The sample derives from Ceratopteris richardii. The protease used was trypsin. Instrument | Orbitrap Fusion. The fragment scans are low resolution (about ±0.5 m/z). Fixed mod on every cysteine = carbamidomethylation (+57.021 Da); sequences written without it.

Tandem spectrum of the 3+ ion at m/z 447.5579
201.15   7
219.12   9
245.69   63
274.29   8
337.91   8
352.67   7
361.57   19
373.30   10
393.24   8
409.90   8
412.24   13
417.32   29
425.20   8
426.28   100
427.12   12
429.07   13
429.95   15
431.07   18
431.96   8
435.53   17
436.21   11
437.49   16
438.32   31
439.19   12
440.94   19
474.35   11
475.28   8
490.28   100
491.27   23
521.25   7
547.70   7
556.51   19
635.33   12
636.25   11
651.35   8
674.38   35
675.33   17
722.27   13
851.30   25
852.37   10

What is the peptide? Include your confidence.
1. VHIDADAEPFAR	0.99

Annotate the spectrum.
219.12 b2-H2O, 245.69 y4 2+, 352.67 b7-H2O 2+, 361.57 b7 2+, 393.24 y3, 417.32 b8-H2O 2+, 426.28 b8 2+, 438.32 y8 2+, 490.28 y4, 491.27 y4 isotope, 651.35 b6, 722.27 b7, 851.30 b8, 852.37 b8 isotope

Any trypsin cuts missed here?
Count: 0.